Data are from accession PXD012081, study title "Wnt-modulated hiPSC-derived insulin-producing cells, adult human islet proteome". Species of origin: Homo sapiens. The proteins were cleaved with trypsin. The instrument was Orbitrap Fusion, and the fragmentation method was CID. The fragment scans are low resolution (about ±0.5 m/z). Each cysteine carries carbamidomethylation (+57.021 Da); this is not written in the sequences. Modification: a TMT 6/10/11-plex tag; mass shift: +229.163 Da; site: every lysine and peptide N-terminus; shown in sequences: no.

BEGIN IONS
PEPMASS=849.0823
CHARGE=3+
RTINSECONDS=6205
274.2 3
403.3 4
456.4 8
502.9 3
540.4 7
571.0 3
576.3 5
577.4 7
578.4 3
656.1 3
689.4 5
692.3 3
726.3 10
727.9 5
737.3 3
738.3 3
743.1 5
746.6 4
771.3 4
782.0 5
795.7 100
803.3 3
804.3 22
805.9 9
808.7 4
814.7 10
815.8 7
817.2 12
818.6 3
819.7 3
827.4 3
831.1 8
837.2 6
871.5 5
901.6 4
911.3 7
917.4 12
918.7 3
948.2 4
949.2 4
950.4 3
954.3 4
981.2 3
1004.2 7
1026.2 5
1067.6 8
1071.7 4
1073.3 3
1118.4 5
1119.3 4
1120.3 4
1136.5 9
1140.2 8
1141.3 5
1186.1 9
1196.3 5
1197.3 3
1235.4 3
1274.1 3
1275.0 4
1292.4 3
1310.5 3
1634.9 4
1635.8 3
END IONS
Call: MSQIDISSGSGLNDGQWHEVR
Estimated confidence: 99%
Mods: only the fixed ones; Formula: C104[13C]4H170N31[15N]O37S; Protein match: Contactin-associated protein-like 2 (CNTNAP2, Q9UHC6); Species: Homo sapiens; Order not shown by the fragments: M1-Q3, G9-S10, N13-D14, G15-Q16, H18-E19
Peak identities:
- y2, 274.2
- y4, 540.4
- y5, 726.3
- y7, 911.3
- y9, 1140.2
- y11, 1310.5
- y13 2+, 727.9
- y14 2+, 771.3
- y15 2+, 814.7
- y16 2+, 871.5
- b3, 576.3
- b4, 689.4
- b5, 804.3
- b6, 917.4
- b11, 1292.4
- b19 2+, 1136.5
- b20 2+, 1186.1
- y15-H2O 2+, 805.9
- y9 iso1, 1141.3